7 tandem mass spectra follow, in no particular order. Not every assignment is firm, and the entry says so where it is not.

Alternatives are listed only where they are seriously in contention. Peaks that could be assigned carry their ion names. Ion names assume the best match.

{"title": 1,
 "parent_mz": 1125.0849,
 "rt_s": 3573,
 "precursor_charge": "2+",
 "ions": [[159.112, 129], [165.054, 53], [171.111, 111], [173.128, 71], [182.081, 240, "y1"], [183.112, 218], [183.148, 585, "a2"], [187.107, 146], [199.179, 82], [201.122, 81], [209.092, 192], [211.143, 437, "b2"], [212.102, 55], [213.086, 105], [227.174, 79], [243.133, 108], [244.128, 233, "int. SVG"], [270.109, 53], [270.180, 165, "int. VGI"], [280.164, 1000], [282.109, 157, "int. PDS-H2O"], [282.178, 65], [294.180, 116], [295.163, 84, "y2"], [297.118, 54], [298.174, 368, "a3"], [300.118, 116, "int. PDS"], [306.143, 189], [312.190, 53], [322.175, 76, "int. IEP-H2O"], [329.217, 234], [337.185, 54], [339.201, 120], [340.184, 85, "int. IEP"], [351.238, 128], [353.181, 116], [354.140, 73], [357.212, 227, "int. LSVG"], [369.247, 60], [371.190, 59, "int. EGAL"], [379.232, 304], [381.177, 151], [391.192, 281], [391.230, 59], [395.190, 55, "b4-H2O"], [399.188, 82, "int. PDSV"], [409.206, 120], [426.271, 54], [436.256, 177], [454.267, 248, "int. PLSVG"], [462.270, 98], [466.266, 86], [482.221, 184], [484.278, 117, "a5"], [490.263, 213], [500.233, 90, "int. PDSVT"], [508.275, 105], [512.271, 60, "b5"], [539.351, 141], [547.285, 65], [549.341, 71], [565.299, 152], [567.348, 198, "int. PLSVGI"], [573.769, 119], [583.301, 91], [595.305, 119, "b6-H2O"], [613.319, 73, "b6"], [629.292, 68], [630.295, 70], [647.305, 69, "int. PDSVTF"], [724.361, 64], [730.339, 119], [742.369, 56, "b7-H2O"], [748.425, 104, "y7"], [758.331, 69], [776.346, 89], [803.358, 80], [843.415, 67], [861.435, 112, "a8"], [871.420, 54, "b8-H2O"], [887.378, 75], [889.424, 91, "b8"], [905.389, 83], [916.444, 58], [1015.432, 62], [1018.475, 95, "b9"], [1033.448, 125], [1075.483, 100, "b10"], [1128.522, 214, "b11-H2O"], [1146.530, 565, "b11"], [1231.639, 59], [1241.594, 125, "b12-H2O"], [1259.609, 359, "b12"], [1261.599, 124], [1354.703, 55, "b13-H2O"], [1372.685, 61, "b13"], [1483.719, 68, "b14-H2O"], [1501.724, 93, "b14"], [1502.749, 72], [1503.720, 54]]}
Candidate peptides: {"LPDSVTFEEGALIEPLSVGIY": "99%"}
Mods: none
Calculated mass: 2248.1515 Da
Explained intensity: 45%
Bonds covered: 12 of 20
Residues the ladder does not order: L1-P2, D3-V5, F7-E8, P15-G19

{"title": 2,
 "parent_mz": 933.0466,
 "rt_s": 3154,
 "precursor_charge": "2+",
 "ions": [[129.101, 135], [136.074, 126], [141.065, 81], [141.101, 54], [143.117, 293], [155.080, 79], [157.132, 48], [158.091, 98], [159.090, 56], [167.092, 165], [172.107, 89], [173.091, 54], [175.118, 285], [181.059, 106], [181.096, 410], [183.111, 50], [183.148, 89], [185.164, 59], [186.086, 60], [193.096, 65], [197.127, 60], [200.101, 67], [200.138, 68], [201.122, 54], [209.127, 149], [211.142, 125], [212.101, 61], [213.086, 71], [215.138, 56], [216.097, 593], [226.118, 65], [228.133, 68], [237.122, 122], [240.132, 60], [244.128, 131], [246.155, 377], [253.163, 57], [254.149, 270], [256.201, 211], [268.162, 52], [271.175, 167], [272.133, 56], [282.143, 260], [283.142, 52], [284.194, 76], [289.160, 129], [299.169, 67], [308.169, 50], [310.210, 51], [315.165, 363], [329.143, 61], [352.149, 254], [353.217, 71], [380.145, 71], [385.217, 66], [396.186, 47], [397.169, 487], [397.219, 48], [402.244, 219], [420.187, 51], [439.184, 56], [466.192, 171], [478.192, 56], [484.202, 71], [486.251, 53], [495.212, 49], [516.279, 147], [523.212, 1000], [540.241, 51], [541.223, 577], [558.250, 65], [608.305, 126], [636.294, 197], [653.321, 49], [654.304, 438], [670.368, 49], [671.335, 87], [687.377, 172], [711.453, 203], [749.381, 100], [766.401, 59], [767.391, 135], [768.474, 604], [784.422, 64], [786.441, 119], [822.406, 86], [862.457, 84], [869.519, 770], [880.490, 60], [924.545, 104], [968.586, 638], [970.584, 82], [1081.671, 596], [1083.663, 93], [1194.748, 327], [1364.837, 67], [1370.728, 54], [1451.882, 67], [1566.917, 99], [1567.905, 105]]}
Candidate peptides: no peptide assigned

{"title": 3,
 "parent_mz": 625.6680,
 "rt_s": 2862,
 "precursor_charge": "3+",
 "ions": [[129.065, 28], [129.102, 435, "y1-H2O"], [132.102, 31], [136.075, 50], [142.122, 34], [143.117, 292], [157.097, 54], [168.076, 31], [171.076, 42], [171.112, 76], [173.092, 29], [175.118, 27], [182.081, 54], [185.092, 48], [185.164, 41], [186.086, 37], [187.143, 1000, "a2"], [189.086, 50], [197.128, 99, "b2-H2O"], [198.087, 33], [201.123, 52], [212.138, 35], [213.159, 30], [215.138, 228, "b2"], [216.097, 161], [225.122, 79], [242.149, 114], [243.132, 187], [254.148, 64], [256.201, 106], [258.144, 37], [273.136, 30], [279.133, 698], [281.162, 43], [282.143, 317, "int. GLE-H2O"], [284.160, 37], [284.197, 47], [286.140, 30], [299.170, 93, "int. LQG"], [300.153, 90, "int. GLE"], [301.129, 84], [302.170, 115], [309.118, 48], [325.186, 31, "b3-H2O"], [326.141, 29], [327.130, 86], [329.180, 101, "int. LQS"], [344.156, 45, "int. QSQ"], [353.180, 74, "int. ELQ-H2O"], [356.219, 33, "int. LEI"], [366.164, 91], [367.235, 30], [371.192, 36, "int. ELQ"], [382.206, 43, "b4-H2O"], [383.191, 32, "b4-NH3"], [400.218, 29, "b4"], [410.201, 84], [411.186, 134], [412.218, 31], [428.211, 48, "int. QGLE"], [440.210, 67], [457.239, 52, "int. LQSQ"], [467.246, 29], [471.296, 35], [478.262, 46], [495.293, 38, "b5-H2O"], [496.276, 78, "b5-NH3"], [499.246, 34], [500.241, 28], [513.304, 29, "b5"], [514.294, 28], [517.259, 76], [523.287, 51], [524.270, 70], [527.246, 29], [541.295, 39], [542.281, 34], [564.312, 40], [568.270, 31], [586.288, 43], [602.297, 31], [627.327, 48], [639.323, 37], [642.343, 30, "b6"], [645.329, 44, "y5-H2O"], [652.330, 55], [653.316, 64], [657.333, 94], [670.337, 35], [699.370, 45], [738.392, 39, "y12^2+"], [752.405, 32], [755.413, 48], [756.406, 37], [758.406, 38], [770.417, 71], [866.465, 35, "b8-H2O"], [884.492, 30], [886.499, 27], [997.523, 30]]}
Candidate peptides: {"TLQGLEIELQSQLSM[Carbamidomethyl]K": "30%", "something unlisted": "70%"}

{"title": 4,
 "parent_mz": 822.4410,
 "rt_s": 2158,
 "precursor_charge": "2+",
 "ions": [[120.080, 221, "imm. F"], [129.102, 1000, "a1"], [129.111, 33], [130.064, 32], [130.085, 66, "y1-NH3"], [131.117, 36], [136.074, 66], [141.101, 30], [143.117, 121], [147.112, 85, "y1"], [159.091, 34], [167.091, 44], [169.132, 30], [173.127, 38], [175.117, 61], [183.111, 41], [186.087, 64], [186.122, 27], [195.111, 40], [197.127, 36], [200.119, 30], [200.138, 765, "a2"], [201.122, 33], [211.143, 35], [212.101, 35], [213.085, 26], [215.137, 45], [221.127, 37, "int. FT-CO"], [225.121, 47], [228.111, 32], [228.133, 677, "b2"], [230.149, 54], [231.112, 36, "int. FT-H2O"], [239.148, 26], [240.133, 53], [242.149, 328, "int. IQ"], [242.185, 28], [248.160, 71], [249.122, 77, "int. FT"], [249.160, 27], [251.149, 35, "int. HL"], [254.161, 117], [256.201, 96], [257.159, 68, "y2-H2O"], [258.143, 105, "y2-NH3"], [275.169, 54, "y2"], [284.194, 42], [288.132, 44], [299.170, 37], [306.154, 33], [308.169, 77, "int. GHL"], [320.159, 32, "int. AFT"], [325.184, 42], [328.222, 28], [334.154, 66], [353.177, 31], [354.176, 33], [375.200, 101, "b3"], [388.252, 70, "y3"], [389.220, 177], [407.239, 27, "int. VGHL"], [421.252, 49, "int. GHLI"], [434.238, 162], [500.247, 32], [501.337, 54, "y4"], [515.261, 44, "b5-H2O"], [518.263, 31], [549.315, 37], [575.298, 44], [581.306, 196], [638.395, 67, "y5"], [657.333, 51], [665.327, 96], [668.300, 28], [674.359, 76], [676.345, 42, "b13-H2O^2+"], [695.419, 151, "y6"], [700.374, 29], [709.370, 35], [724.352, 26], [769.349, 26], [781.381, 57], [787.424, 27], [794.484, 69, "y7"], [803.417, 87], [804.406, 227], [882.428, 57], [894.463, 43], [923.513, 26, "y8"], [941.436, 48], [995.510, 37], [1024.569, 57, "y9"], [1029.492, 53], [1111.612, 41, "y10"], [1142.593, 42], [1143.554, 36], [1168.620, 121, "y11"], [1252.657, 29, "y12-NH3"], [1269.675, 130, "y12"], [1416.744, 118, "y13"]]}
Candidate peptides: {"[Carbamidomethyl]-VAFTGSTEVGHLIQK": "75%", "something unlisted": "25%"}

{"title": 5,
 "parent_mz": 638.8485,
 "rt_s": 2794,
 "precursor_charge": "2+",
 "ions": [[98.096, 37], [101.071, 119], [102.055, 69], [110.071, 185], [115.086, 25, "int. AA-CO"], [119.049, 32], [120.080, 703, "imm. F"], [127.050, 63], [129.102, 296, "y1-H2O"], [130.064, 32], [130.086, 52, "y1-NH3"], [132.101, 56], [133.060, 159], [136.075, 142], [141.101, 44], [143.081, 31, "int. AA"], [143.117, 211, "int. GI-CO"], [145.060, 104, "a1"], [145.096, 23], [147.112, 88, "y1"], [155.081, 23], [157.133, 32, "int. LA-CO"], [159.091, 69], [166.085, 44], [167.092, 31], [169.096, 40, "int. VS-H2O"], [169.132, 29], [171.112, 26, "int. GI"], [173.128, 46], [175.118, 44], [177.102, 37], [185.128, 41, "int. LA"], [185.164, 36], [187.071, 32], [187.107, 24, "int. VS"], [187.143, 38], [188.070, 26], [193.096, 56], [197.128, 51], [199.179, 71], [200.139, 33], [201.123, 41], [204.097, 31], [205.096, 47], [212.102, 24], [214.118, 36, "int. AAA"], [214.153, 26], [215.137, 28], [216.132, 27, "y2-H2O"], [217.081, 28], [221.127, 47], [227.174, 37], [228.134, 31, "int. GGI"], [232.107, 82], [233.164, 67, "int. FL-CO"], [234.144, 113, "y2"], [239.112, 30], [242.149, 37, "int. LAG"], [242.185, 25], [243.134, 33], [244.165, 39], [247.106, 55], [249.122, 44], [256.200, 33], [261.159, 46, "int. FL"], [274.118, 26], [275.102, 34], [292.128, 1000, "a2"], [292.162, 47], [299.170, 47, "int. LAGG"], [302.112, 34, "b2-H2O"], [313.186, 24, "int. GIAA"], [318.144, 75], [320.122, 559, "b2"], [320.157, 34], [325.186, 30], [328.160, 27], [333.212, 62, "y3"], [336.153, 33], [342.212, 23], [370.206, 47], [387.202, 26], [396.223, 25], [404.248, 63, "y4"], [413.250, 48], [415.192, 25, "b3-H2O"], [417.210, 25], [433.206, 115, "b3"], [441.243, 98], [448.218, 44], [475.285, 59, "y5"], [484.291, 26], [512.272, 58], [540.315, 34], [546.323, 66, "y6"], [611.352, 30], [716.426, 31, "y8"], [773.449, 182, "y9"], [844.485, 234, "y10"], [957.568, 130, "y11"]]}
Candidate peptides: {"[Carbamidomethyl]-DFLAGGIAAAVSK": "60%", "D[Carbamidomethyl]FLAGGIAAAVSK": "5%", "something unlisted": "35%"}
The peaks do not settle the modification site.

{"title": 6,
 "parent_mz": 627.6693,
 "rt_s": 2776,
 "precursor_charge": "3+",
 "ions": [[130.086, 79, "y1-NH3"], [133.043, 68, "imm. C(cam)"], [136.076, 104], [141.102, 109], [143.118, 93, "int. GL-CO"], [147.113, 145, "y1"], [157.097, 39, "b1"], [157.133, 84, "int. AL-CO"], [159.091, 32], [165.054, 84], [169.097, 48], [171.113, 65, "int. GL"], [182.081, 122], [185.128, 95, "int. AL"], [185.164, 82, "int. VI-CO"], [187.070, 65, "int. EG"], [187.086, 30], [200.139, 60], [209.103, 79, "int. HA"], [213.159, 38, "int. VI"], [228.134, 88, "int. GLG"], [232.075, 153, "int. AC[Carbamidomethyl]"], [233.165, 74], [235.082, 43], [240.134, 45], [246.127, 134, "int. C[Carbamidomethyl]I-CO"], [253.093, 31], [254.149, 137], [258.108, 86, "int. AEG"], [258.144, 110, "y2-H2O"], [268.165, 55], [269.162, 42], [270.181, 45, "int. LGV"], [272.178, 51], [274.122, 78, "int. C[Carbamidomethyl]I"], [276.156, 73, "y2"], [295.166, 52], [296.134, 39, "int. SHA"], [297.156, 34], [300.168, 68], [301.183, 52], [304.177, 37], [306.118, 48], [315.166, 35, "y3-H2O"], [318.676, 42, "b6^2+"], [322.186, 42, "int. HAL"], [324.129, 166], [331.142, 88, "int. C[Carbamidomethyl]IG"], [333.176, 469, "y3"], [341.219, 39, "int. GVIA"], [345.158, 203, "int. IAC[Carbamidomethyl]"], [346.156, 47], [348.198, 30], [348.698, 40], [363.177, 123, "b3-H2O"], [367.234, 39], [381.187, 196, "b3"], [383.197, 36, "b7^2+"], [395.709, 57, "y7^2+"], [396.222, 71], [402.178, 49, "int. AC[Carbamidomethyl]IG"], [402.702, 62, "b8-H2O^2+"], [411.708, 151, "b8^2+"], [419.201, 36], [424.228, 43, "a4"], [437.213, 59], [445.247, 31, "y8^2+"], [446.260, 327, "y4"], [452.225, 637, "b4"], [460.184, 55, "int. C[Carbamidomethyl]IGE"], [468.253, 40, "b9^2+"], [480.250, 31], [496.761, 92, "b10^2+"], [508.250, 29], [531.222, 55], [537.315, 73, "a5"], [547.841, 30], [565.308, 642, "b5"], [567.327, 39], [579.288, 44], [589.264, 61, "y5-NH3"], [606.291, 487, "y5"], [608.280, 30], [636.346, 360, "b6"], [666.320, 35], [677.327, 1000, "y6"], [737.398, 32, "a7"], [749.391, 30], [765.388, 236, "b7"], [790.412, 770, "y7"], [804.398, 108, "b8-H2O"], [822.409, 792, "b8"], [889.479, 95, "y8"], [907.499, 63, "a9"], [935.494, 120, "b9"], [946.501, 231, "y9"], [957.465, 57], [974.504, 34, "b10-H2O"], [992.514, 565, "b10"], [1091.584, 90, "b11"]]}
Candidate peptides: {"[Carbamidomethyl]-VSHALAEGLGVIAC[Carbamidomethyl]IGEK": "80%", "VSH[Carbamidomethyl]ALAEGLGVIAC[Carbamidomethyl]IGEK": "5%"}
The peaks do not settle the modification site.

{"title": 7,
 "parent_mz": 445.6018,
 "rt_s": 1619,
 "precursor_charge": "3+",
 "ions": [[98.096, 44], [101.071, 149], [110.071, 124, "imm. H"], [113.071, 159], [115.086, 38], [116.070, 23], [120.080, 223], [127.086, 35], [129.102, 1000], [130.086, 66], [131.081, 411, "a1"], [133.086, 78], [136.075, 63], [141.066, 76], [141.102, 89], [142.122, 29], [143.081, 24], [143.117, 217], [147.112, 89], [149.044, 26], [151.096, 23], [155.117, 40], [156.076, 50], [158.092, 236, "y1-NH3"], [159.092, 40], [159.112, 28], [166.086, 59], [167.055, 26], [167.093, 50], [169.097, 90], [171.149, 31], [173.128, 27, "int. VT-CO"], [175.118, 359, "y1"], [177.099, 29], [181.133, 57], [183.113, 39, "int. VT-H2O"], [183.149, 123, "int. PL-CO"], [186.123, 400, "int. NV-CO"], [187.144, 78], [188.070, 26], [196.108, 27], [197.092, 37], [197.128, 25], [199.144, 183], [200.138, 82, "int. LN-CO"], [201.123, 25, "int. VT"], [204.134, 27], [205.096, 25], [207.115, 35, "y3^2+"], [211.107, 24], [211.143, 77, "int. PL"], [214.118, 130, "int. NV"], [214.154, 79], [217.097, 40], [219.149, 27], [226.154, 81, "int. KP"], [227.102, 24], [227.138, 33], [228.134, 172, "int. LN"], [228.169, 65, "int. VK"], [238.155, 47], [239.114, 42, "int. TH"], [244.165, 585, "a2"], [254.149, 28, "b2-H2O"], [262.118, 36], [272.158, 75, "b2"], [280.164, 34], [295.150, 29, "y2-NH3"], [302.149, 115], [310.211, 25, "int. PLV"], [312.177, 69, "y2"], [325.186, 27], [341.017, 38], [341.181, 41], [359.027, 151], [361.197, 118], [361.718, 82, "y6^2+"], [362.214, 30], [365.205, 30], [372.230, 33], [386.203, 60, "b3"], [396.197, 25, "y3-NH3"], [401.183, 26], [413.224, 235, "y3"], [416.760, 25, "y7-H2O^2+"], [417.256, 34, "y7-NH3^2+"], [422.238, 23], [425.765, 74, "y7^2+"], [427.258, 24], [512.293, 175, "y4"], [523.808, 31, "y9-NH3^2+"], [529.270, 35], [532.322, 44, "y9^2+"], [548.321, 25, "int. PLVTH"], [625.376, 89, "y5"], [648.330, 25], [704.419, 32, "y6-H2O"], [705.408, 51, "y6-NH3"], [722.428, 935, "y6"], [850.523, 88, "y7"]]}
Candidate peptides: {"[Carbamidomethyl]-TLNVKPLVTHR": "75%", "something unlisted": "25%"}

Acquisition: Runs compare knockout and wild-type samples across two acquisition batches. The later batch pairs liver and lung samples from individual knockout and wild-type animals; the earlier batch splits samples into H and L groups. Cleavage enzyme: trypsin. For these spectra the fragmentation method was HCD.